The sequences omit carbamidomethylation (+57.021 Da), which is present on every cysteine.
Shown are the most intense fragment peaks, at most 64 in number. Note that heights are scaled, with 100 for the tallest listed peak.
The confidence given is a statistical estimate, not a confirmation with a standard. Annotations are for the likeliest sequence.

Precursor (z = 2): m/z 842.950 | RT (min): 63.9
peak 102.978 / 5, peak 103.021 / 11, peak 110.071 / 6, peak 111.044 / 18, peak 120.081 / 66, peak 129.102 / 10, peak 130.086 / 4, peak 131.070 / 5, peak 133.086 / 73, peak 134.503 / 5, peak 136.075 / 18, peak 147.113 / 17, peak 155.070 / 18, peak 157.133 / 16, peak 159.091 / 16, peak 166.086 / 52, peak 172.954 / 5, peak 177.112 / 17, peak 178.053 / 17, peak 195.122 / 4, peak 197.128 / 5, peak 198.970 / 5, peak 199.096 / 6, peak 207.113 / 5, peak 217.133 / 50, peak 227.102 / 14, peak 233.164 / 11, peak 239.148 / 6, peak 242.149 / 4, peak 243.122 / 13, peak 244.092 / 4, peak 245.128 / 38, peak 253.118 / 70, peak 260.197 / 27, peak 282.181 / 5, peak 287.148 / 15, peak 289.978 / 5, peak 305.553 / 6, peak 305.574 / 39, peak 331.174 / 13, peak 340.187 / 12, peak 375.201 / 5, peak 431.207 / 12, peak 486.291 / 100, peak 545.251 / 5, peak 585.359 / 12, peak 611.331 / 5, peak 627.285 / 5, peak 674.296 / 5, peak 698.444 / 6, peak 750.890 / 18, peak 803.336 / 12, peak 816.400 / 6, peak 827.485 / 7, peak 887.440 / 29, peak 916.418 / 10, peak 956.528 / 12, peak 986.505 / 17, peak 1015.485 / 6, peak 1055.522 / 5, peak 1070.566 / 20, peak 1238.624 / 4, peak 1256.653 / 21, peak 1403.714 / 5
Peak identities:
m/z 147.113: y1
m/z 260.197: y2
m/z 486.291: y4
m/z 585.359: y5
m/z 698.444: y6
m/z 827.485: y7
m/z 956.528: y8
m/z 1070.566: y9
m/z 1256.653: y10
m/z 1403.714: y11
m/z 750.890: y12^2+
m/z 282.181: b3
m/z 129.102: y1-H2O
m/z 130.086: y1-NH3
m/z 157.133: a2
m/z 340.187: int(PQ(+0.98)I)
m/z 431.207: int(PFW)
m/z 545.251: int(PFWN)
m/z 674.296: int(PFWNE)
m/z 803.336: int(PFWNEE)
m/z 120.081: immonium F
m/z 159.091: immonium W
Candidate: ALPFWNEEIVPQ(+0.98)IK
Assignment confidence: 98%
Formula: C81H121N17O22; Protein's organism: Mus musculus; Precursor neutral mass: 1683.885 Da

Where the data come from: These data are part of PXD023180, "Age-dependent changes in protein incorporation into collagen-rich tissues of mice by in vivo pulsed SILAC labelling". Derived from Mus musculus. Recorded for this sample: treatment: pulsed SILAC heavy lysine diet. Cleavage enzyme: trypsin. Spectra were acquired by HCD fragmentation.